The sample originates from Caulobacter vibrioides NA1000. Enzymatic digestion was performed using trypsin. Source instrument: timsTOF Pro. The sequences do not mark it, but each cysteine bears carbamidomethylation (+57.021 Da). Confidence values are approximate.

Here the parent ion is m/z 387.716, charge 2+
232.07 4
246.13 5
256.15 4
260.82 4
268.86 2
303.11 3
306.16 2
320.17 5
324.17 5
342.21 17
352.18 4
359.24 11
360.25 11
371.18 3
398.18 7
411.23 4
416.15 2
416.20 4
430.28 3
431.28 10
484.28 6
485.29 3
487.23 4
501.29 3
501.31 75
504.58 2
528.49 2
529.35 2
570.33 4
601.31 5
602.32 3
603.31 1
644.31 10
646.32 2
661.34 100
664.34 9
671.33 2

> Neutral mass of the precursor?
773.417 Da, obtained as 2 × (m/z − 1.00728).

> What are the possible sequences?
ICAALAR (prob. 0.95)

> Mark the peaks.
232.07 (int CA); 246.13 (a2+); 303.11 (int CAA); 342.21 (y3-NH3+); 359.24 (y3+); 398.18 (b4-H2O+); 416.20 (b4+); 430.28 (y4+); 501.31 (y5+); 644.31 (y6-NH3+); 661.34 (y6+)

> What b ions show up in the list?
b4.

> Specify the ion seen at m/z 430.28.
m/z: 430.28 | Ion: y4+ | Description: the last 4 residues (ALAR), charge 1+

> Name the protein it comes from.
Aminotransferase (CCNA_01446, A0A0H3C7C8), residues 257 to 263.